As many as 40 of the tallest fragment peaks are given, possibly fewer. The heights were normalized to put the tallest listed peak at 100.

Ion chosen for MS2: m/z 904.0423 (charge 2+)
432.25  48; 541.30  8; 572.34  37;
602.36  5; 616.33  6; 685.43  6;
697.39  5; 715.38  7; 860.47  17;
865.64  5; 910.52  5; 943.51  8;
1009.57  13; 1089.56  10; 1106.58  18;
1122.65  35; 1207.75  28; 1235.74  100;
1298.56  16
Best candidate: AERPELLTVILPQSLK - fairly confident
Mods: none
Monoisotopic mass: 1806.0615 Da
Bond coverage: 3 of 15
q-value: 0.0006
Observed mass: 1806.070 Da
Interpreted peaks: 1235.74 b11, 572.34 y5, 1122.65 b10, 1207.75 a11, 1009.57 b9, 685.43 y6

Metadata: Species of origin: Arabidopsis thaliana. The sample: strain: Col-0; time: 2.5 weeks growth; medium: soil, 16 hour photoperiod. Cleavage enzyme: trypsin. The instrument used was Q Exactive.